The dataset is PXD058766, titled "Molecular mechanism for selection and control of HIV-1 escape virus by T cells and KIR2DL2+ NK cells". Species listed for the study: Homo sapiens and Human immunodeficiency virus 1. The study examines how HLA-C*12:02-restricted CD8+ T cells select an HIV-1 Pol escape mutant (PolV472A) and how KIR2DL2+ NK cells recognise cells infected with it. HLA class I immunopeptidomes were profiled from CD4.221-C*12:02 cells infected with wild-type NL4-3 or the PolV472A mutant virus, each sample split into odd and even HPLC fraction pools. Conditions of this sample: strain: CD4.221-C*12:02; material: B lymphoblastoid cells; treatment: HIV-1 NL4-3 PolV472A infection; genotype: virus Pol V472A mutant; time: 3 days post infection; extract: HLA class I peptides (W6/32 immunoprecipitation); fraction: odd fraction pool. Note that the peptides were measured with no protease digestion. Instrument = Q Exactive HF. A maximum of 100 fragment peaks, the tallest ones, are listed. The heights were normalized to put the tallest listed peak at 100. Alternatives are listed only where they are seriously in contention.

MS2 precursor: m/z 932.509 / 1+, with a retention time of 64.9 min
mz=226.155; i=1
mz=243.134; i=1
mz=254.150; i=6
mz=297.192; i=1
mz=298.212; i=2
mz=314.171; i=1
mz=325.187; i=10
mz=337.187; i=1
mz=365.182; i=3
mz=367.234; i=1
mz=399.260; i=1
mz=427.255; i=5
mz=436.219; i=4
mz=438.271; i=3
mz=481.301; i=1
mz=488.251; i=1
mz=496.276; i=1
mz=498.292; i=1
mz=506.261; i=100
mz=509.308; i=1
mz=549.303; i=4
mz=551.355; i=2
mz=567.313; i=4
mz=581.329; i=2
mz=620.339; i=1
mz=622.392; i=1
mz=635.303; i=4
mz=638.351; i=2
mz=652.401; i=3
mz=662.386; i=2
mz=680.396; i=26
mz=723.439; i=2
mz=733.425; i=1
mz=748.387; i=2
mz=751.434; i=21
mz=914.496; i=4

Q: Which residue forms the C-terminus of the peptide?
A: The residue is tyrosine (Y).

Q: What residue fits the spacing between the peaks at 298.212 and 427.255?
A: With a residue mass of 129.043, glutamate (E) matches the gap of 129.043.

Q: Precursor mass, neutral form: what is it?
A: By the relation M = (m/z − 1.00728) × 1, M is 931.502 Da.

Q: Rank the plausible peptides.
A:
* LALEPGVAY: 99%

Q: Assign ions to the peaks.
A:
int LE 243.134
int PGV 254.150
b3 298.212
int ALE 314.171
int PGVA 325.187
a4 399.260
b4 427.255
y5 506.261
b6 581.329
y6 635.303
a7 652.401
b7-H2O 662.386
b7 680.396
a8 723.439
b8-H2O 733.425
y7 748.387
b8 751.434
prec-H2O 914.496